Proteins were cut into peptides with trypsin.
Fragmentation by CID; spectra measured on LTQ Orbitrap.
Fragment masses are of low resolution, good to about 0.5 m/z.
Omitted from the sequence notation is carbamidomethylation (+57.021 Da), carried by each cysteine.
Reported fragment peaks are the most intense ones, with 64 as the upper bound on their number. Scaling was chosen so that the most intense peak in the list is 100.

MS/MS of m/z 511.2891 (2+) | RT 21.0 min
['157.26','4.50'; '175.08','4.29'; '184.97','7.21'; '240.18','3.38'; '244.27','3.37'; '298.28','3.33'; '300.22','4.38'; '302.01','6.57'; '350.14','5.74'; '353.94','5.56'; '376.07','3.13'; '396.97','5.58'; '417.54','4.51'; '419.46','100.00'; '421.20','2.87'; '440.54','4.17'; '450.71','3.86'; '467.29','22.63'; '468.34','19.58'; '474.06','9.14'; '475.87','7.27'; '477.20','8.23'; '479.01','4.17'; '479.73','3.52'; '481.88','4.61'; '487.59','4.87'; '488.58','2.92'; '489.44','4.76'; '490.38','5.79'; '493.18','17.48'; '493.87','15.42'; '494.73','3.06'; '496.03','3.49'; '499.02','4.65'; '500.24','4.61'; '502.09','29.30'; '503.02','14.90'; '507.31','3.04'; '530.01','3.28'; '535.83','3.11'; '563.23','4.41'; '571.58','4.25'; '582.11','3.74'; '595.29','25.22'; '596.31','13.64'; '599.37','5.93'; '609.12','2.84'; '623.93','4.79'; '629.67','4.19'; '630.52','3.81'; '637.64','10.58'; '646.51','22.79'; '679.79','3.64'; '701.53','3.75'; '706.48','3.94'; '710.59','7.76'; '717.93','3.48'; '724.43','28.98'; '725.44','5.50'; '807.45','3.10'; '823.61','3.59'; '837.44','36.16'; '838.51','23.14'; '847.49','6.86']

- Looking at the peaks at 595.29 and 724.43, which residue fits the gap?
  A residue mass of 129.04, that of glutamate (E), matches the observed gap of 129.14.

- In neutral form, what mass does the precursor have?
  1020.564 Da = 2 × (m/z − 1.00728).

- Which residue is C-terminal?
  Arginine, i.e. R.

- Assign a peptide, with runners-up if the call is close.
  AILEKYER, 0.99

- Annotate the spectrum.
  175.08 [y1], 467.29 [y3], 595.29 [y4], 724.43 [y5], 837.44 [y6], 419.46 [y6²⁺], 847.49 [b7], 502.09 [precursor-H2O²⁺], 725.44 [y5+i], 838.51 [y6+i]